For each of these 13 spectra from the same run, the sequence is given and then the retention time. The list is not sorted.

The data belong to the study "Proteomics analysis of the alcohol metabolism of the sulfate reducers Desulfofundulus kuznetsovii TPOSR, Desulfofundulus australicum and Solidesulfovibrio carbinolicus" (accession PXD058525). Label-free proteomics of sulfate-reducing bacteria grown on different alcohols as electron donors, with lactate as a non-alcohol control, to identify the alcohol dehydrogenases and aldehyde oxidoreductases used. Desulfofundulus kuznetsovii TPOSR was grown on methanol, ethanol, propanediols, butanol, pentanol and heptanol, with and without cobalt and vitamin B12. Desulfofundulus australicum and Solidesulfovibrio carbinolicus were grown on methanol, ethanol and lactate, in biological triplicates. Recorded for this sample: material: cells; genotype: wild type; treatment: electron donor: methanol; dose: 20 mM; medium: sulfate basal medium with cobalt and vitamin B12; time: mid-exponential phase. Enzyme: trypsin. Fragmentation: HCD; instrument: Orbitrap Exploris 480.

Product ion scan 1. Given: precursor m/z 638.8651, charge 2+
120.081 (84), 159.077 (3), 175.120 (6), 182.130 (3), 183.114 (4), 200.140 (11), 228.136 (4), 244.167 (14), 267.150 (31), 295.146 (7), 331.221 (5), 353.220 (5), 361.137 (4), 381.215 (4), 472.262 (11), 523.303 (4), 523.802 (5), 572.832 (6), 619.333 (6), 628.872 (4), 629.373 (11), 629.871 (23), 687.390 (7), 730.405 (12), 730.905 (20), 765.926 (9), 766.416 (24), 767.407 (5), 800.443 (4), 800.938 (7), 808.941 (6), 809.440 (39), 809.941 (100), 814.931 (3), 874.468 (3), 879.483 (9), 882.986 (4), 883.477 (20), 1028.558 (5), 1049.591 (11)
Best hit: QVGLIFFPMPK (99%)
Annotated peaks:
120.081 84 imm F
159.077 3 unassigned
175.120 6 unassigned
182.130 3 unassigned
183.114 4 unassigned
200.140 11 a2
228.136 4 b2
244.167 14 y2
267.150 31 b3-H2O
295.146 7 unassigned
331.221 5 unassigned
353.220 5 unassigned
361.137 4 unassigned
381.215 4 b4-NH3
472.262 11 y4
523.303 4 unassigned
523.802 5 unassigned
572.832 6 unassigned
619.333 6 y5
628.872 4 unassigned
629.373 11 unassigned
629.871 23 unassigned
687.390 7 unassigned
730.405 12 unassigned
730.905 20 unassigned
765.926 9 unassigned
766.416 24 unassigned
767.407 5 unassigned
800.443 4 unassigned
800.938 7 unassigned
808.941 6 unassigned
809.440 39 unassigned
809.941 100 unassigned
814.931 3 unassigned
874.468 3 unassigned
879.483 9 y7
882.986 4 unassigned
883.477 20 unassigned
1028.558 5 unassigned
1049.591 11 y9
RT (min): 43.9

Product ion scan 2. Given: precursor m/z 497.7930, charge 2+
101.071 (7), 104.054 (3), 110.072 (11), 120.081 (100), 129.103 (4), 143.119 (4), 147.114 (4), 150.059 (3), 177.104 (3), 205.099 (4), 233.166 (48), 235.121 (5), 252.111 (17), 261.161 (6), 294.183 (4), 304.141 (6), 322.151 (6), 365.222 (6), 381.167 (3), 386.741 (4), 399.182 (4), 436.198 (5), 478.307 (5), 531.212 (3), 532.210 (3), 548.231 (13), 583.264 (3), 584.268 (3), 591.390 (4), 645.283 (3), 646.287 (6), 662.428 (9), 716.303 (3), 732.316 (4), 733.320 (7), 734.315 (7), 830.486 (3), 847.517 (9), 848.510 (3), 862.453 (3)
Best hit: FGQAIIAFK (99%)
Annotated peaks:
101.071 7 imm Q
104.054 3 unassigned
110.072 11 unassigned
120.081 100 imm F
129.103 4 y1-H2O
143.119 4 unassigned
147.114 4 y1
150.059 3 unassigned
177.104 3 a2
205.099 4 b2
233.166 48 unassigned
235.121 5 unassigned
252.111 17 unassigned
261.161 6 unassigned
294.183 4 y2
304.141 6 unassigned
322.151 6 unassigned
365.222 6 y3
381.167 3 unassigned
386.741 4 unassigned
399.182 4 unassigned
436.198 5 unassigned
478.307 5 y4
531.212 3 unassigned
532.210 3 unassigned
548.231 13 unassigned
583.264 3 unassigned
584.268 3 unassigned
591.390 4 y5
645.283 3 unassigned
646.287 6 unassigned
662.428 9 y6
716.303 3 unassigned
732.316 4 unassigned
733.320 7 unassigned
734.315 7 unassigned
830.486 3 y8-NH3
847.517 9 y8
848.510 3 unassigned
862.453 3 unassigned
RT (min): 30.2

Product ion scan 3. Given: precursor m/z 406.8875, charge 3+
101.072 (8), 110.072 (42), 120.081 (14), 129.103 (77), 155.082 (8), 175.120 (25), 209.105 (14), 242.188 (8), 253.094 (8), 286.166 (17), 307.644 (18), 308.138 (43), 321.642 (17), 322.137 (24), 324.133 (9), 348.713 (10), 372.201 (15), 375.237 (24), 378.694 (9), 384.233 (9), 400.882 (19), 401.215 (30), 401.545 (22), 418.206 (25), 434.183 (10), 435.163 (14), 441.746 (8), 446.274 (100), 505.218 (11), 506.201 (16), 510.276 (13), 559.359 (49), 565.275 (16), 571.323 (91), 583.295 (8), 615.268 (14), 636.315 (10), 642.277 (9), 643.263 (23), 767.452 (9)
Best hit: QAHDAHIALSR (99%)
Annotated peaks:
101.072 8 a1
110.072 42 imm H
120.081 14 unassigned
129.103 77 unassigned
155.082 8 unassigned
175.120 25 y1
209.105 14 int AH
242.188 8 unassigned
253.094 8 int HD
286.166 17 unassigned
307.644 18 unassigned
308.138 43 unassigned
321.642 17 b6-H2O^2
322.137 24 b6-NH3^2
324.133 9 int AHD
348.713 10 y6^2
372.201 15 unassigned
375.237 24 y3
378.694 9 unassigned
384.233 9 y7^2
400.882 19 precursor-H2O^3
401.215 30 unassigned
401.545 22 unassigned
418.206 25 unassigned
434.183 10 b4-H2O
435.163 14 b4-NH3
441.746 8 y8^2
446.274 100 y4
505.218 11 b5-H2O
506.201 16 b5-NH3
510.276 13 y9^2
559.359 49 y5
565.275 16 unassigned
571.323 91 unassigned
583.295 8 unassigned
615.268 14 unassigned
636.315 10 unassigned
642.277 9 b6-H2O
643.263 23 b6-NH3
767.452 9 y7
Likely interfering peptide: SRQPNAFQDR (3+), giving b3 at 372.201 | y3 at 418.206 | y4 at 565.275 | b5 at 583.295 | y5 at 636.315
RT (min): 10.7

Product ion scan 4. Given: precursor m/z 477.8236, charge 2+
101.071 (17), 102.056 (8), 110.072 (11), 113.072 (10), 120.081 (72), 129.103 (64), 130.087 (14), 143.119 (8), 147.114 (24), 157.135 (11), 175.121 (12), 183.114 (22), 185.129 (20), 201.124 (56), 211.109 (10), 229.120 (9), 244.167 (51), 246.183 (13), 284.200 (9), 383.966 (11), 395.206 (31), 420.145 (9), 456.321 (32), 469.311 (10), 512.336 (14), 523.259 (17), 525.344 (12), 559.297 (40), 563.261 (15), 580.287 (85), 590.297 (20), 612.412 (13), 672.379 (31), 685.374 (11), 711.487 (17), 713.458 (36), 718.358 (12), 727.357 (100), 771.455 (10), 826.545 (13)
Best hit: KLAISVVPK (99%)
Annotated peaks:
101.071 17 unassigned
102.056 8 unassigned
110.072 11 unassigned
113.072 10 unassigned
120.081 72 unassigned
129.103 64 y1-H2O
130.087 14 y1-NH3
143.119 8 unassigned
147.114 24 y1
157.135 11 unassigned
175.121 12 unassigned
183.114 22 unassigned
185.129 20 unassigned
201.124 56 unassigned
211.109 10 unassigned
229.120 9 unassigned
244.167 51 y2
246.183 13 unassigned
284.200 9 unassigned
383.966 11 unassigned
395.206 31 unassigned
420.145 9 unassigned
456.321 32 unassigned
469.311 10 precursor-NH3^2
512.336 14 unassigned
523.259 17 unassigned
525.344 12 unassigned
559.297 40 unassigned
563.261 15 unassigned
580.287 85 unassigned
590.297 20 unassigned
612.412 13 b6
672.379 31 unassigned
685.374 11 unassigned
711.487 17 b7
713.458 36 y7
718.358 12 unassigned
727.357 100 unassigned
771.455 10 unassigned
826.545 13 y8
Likely interfering peptide: ALVLGAGGAAR (2+), giving y1 at 175.121 | b2 at 185.129 | b3 at 284.200 | b6 at 525.344 | y7 at 559.297 | y8 at 672.379 | y9 at 771.455
RT (min): 18.5

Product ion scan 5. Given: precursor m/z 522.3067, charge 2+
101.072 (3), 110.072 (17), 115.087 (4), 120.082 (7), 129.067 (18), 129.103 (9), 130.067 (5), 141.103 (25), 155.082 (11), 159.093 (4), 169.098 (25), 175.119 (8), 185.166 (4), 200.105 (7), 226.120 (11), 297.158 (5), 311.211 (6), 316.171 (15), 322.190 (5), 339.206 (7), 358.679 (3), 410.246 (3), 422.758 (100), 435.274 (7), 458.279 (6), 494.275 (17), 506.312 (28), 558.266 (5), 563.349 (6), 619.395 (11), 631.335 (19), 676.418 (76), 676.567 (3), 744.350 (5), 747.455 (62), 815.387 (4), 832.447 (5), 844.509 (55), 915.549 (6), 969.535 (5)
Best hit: AGAPAGLALFR (99%)
Annotated peaks:
101.072 3 a2
110.072 17 unassigned
115.087 4 unassigned
120.082 7 imm F
129.067 18 b2
129.103 9 unassigned
130.067 5 unassigned
141.103 25 int AP-CO
155.082 11 unassigned
159.093 4 unassigned
169.098 25 int AP
175.119 8 y1
185.166 4 unassigned
200.105 7 b3
226.120 11 int GAP
297.158 5 b4
311.211 6 unassigned
316.171 15 unassigned
322.190 5 y2
339.206 7 int PAGL
358.679 3 unassigned
410.246 3 unassigned
422.758 100 y8^2
435.274 7 y3
458.279 6 y9^2
494.275 17 unassigned
506.312 28 y4
558.266 5 unassigned
563.349 6 unassigned
619.395 11 y5
631.335 19 unassigned
676.418 76 y6
676.567 3 unassigned
744.350 5 unassigned
747.455 62 y7
815.387 4 unassigned
832.447 5 unassigned
844.509 55 y8
915.549 6 y9
969.535 5 unassigned
RT (min): 32.1

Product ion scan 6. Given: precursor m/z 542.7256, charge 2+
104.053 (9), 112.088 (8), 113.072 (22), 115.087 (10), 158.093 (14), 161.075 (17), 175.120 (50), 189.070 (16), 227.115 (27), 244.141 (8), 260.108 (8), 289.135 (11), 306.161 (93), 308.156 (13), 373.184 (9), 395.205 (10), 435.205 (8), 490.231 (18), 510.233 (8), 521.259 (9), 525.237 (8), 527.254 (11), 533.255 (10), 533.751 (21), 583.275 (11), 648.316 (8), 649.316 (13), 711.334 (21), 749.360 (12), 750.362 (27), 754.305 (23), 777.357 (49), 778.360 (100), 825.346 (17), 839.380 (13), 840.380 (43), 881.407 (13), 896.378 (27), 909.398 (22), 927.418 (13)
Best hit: GMAADEDGYR (99%)
Annotated peaks:
104.053 9 imm M
112.088 8 imm R-NH3
113.072 22 unassigned
115.087 10 unassigned
158.093 14 y1-NH3
161.075 17 a2
175.120 50 y1
189.070 16 b2
227.115 27 unassigned
244.141 8 unassigned
260.108 8 b3
289.135 11 unassigned
306.161 93 unassigned
308.156 13 unassigned
373.184 9 unassigned
395.205 10 y3
435.205 8 unassigned
490.231 18 unassigned
510.233 8 y4
521.259 9 unassigned
525.237 8 unassigned
527.254 11 unassigned
533.255 10 unassigned
533.751 21 unassigned
583.275 11 unassigned
648.316 8 unassigned
649.316 13 unassigned
711.334 21 unassigned
749.360 12 unassigned
750.362 27 unassigned
754.305 23 y6
777.357 49 unassigned
778.360 100 unassigned
825.346 17 y7
839.380 13 unassigned
840.380 43 unassigned
881.407 13 unassigned
896.378 27 y8
909.398 22 unassigned
927.418 13 unassigned
Likely interfering peptide: SREQFEMR (2+), giving b2 at 244.141 | y2 at 306.161 | b3 at 373.184 | y3 at 435.205 | b5 at 648.316 | b6 at 777.357 | y6 at 839.380
RT (min): 13.6

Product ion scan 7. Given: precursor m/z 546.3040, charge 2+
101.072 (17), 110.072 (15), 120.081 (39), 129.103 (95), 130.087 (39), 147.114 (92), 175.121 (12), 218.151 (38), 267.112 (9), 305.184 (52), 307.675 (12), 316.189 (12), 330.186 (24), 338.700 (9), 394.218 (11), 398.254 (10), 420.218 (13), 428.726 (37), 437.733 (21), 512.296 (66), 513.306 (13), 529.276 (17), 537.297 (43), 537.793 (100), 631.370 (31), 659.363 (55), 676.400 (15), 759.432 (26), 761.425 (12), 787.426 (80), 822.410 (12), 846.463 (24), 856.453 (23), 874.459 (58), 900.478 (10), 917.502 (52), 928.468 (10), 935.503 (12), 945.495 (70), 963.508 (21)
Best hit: RIGANFQSAK (99%)
Annotated peaks:
101.072 17 imm Q
110.072 15 unassigned
120.081 39 imm F
129.103 95 y1-H2O
130.087 39 y1-NH3
147.114 92 y1
175.121 12 unassigned
218.151 38 y2
267.112 9 unassigned
305.184 52 y3
307.675 12 unassigned
316.189 12 unassigned
330.186 24 b6^2
338.700 9 unassigned
394.218 11 b7^2
398.254 10 b4
420.218 13 unassigned
428.726 37 b8-H2O^2
437.733 21 b8^2
512.296 66 b5
513.306 13 unassigned
529.276 17 unassigned
537.297 43 precursor-H2O^2
537.793 100 precursor-NH3^2
631.370 31 a6
659.363 55 b6
676.400 15 unassigned
759.432 26 a7
761.425 12 unassigned
787.426 80 b7
822.410 12 y8
846.463 24 a8
856.453 23 b8-H2O
874.459 58 b8
900.478 10 unassigned
917.502 52 a9
928.468 10 b9-NH3
935.503 12 y9
945.495 70 b9
963.508 21 unassigned
RT (min): 12.5

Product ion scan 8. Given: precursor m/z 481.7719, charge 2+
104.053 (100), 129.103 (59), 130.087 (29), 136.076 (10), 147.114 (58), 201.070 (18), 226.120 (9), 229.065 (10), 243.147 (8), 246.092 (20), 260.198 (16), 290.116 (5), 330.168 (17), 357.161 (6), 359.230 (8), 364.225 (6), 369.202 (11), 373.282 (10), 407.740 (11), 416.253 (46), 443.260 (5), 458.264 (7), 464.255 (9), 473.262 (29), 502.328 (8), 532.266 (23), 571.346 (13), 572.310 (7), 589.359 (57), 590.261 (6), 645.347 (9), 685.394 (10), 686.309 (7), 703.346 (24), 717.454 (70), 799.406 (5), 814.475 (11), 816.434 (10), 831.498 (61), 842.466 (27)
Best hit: MNKSELIK (99%)
Annotated peaks:
104.053 100 imm M
129.103 59 y1-H2O
130.087 29 y1-NH3
136.076 10 unassigned
147.114 58 y1
201.070 18 unassigned
226.120 9 unassigned
229.065 10 b2-NH3
243.147 8 int NK
246.092 20 b2
260.198 16 y2
290.116 5 unassigned
330.168 17 int SEL
357.161 6 b3-NH3
359.230 8 y6^2
364.225 6 unassigned
369.202 11 unassigned
373.282 10 y3
407.740 11 y7-NH3^2
416.253 46 y7^2
443.260 5 unassigned
458.264 7 int KSEL
464.255 9 unassigned
473.262 29 precursor-NH3^2
502.328 8 y4
532.266 23 unassigned
571.346 13 y5-H2O
572.310 7 unassigned
589.359 57 y5
590.261 6 b5
645.347 9 unassigned
685.394 10 unassigned
686.309 7 unassigned
703.346 24 b6
717.454 70 y6
799.406 5 b7-NH3
814.475 11 y7-NH3
816.434 10 b7
831.498 61 y7
842.466 27 unassigned
RT (min): 11.7

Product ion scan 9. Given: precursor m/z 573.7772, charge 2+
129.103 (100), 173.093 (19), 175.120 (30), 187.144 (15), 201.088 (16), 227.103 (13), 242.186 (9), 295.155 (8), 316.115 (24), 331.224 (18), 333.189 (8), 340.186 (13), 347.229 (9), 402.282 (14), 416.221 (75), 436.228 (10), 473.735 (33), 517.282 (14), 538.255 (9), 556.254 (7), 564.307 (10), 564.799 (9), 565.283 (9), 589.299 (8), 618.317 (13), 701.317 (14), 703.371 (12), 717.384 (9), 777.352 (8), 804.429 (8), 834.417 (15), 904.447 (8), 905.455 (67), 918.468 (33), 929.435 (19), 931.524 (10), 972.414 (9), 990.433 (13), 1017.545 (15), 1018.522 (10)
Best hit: AEDLEEERR (99%)
Annotated peaks:
129.103 100 unassigned
173.093 19 a2
175.120 30 y1
187.144 15 unassigned
201.088 16 b2
227.103 13 unassigned
242.186 9 unassigned
295.155 8 y4^2
316.115 24 b3
331.224 18 y2
333.189 8 unassigned
340.186 13 unassigned
347.229 9 unassigned
402.282 14 unassigned
416.221 75 y6^2
436.228 10 unassigned
473.735 33 y7^2
517.282 14 unassigned
538.255 9 y8^2
556.254 7 unassigned
564.307 10 unassigned
564.799 9 unassigned
565.283 9 unassigned
589.299 8 y4
618.317 13 unassigned
701.317 14 y5-NH3
703.371 12 unassigned
717.384 9 unassigned
777.352 8 unassigned
804.429 8 unassigned
834.417 15 unassigned
904.447 8 unassigned
905.455 67 unassigned
918.468 33 unassigned
929.435 19 y7-NH3
931.524 10 unassigned
972.414 9 unassigned
990.433 13 unassigned
1017.545 15 unassigned
1018.522 10 unassigned
RT (min): 9.6

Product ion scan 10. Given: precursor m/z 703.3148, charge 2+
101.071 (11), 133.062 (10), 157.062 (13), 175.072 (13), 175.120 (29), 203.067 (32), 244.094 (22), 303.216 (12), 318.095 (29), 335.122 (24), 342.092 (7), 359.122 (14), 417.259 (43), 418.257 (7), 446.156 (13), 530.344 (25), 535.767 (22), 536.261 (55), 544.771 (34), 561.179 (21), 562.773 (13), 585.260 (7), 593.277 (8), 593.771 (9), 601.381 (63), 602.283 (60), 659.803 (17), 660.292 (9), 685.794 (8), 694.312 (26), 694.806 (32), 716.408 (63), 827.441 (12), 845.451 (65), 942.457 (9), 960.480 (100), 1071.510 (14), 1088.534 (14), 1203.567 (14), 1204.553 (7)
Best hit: SDDQDEDAINKR (99%)
Annotated peaks:
101.071 11 imm Q
133.062 10 unassigned
157.062 13 unassigned
175.072 13 a2
175.120 29 y1
203.067 32 b2
244.094 22 int DQ
303.216 12 y2
318.095 29 b3
335.122 24 unassigned
342.092 7 unassigned
359.122 14 int DDQ
417.259 43 y3
418.257 7 unassigned
446.156 13 b4
530.344 25 y4
535.767 22 y9-H2O^2
536.261 55 y9-NH3^2
544.771 34 y9^2
561.179 21 b5
562.773 13 unassigned
585.260 7 unassigned
593.277 8 y10-H2O^2
593.771 9 y10-NH3^2
601.381 63 y5
602.283 60 y10^2
659.803 17 y11^2
660.292 9 unassigned
685.794 8 unassigned
694.312 26 precursor-H2O^2
694.806 32 precursor-NH3^2
716.408 63 y6
827.441 12 y7-H2O
845.451 65 y7
942.457 9 unassigned
960.480 100 y8
1071.510 14 y9-NH3
1088.534 14 y9
1203.567 14 y10
1204.553 7 unassigned
RT (min): 9.4

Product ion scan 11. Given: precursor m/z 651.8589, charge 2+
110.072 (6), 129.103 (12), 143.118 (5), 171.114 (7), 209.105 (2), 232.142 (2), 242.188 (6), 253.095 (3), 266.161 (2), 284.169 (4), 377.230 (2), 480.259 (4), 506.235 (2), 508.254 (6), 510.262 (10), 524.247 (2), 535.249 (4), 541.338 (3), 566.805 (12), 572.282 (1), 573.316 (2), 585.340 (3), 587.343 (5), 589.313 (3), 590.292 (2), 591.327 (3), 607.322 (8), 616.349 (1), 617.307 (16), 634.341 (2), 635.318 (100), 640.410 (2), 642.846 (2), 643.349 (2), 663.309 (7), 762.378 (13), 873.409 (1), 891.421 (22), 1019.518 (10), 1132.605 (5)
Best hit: AVLKEVQSSEGR (99%)
Annotated peaks:
110.072 6 unassigned
129.103 12 unassigned
143.118 5 a2
171.114 7 b2
209.105 2 unassigned
232.142 2 y2
242.188 6 unassigned
253.095 3 unassigned
266.161 2 unassigned
284.169 4 unassigned
377.230 2 unassigned
480.259 4 unassigned
506.235 2 unassigned
508.254 6 unassigned
510.262 10 y9^2
524.247 2 unassigned
535.249 4 y5
541.338 3 b5
566.805 12 y10^2
572.282 1 unassigned
573.316 2 unassigned
585.340 3 unassigned
587.343 5 unassigned
589.313 3 unassigned
590.292 2 unassigned
591.327 3 unassigned
607.322 8 unassigned
616.349 1 unassigned
617.307 16 unassigned
634.341 2 unassigned
635.318 100 unassigned
640.410 2 b6
642.846 2 precursor-H2O^2
643.349 2 precursor-NH3^2
663.309 7 y6
762.378 13 y7
873.409 1 y8-H2O
891.421 22 y8
1019.518 10 y9
1132.605 5 y10
RT (min): 12.4

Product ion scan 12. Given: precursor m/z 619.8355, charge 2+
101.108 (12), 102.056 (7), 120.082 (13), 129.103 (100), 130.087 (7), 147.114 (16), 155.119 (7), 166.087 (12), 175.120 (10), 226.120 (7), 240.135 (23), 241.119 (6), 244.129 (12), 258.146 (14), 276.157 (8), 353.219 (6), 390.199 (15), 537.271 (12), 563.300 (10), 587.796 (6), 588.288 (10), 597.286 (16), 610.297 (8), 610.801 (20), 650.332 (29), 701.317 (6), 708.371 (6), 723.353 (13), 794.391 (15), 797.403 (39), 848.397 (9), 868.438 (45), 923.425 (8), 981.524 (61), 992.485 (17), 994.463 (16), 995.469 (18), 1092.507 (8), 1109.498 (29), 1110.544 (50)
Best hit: KELAFSTGVMR (99%)
Annotated peaks:
101.108 12 a1
102.056 7 imm E
120.082 13 imm F
129.103 100 unassigned
130.087 7 unassigned
147.114 16 unassigned
155.119 7 unassigned
166.087 12 unassigned
175.120 10 y1
226.120 7 unassigned
240.135 23 b2-H2O
241.119 6 b2-NH3
244.129 12 unassigned
258.146 14 b2
276.157 8 unassigned
353.219 6 b3-H2O
390.199 15 y7-H2O^2
537.271 12 unassigned
563.300 10 y5
587.796 6 unassigned
588.288 10 unassigned
597.286 16 unassigned
610.297 8 unassigned
610.801 20 unassigned
650.332 29 y6
701.317 6 unassigned
708.371 6 unassigned
723.353 13 unassigned
794.391 15 unassigned
797.403 39 y7
848.397 9 unassigned
868.438 45 y8
923.425 8 unassigned
981.524 61 y9
992.485 17 unassigned
994.463 16 unassigned
995.469 18 unassigned
1092.507 8 unassigned
1109.498 29 unassigned
1110.544 50 unassigned
Likely interfering peptide: KDAEAWFNEK (2+), giving y1 at 147.114 | b2 at 244.129 | y2 at 276.157 | y4 at 537.271 | y5 at 723.353 | y6 at 794.391 | b7 at 848.397 | y7 at 923.425 | y8 at 994.463 | y9 at 1109.498
RT (min): 21.9

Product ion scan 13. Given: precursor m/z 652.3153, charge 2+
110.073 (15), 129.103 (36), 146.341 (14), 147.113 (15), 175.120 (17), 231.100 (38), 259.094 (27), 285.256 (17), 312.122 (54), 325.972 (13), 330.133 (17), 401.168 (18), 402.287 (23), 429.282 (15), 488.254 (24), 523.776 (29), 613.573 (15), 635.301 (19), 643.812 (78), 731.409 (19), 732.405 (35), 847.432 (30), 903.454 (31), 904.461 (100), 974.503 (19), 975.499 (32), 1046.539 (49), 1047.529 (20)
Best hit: EEAAGDAEEKVR (99%)
Annotated peaks:
110.073 15 unassigned
129.103 36 unassigned
146.341 14 unassigned
147.113 15 unassigned
175.120 17 y1
231.100 38 a2
259.094 27 b2
285.256 17 unassigned
312.122 54 b3-H2O
325.972 13 unassigned
330.133 17 b3
401.168 18 b4
402.287 23 y3
429.282 15 unassigned
488.254 24 unassigned
523.776 29 unassigned
613.573 15 unassigned
635.301 19 unassigned
643.812 78 precursor-NH3^2
731.409 19 y6
732.405 35 unassigned
847.432 30 unassigned
903.454 31 y8
904.461 100 unassigned
974.503 19 y9
975.499 32 unassigned
1046.539 49 unassigned
1047.529 20 unassigned
RT (min): 9.6